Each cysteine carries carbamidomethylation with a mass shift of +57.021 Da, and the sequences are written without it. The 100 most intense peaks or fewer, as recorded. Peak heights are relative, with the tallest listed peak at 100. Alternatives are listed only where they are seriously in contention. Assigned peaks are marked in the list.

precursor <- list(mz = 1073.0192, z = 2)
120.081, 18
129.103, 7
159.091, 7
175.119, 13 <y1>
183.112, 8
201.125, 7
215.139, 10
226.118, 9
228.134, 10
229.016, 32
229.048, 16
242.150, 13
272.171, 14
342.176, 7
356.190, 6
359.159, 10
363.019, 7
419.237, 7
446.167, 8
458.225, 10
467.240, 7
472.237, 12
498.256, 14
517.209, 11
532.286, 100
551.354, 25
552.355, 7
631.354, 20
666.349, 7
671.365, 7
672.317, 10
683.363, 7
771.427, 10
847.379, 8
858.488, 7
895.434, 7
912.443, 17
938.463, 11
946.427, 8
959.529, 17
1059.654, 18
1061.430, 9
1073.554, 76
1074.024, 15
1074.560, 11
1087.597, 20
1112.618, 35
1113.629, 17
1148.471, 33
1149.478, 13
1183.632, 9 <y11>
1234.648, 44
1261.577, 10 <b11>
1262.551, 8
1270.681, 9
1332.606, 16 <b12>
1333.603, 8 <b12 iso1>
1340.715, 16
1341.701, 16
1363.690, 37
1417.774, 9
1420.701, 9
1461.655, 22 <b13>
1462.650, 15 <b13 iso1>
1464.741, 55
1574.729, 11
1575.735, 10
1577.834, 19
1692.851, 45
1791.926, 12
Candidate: MHCLGAEYLVSAEGAPRQR
Certainty: good, 90%
Mods: only the fixed ones; Formula: C90H145N29O28S2; Calculated mass: 2144.0255 Da; Precursor mass error: -0.8 ppm; Bond coverage: 5 of 18; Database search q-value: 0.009; Species: Homo sapiens; Observed mass: 2144.024 Da; Residues whose order the peaks leave open: M1-Y8, L9-S11, G14-Q18

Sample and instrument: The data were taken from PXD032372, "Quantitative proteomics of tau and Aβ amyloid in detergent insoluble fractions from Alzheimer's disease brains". The sample was sourced from Homo sapiens. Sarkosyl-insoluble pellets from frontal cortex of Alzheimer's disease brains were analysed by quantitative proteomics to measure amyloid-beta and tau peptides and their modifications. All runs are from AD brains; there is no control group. The sample: material: frontal cortex; clinical group: Alzheimer's disease. Protease used: trypsin. Recorded with HCD fragmentation (instrument: Orbitrap Eclipse).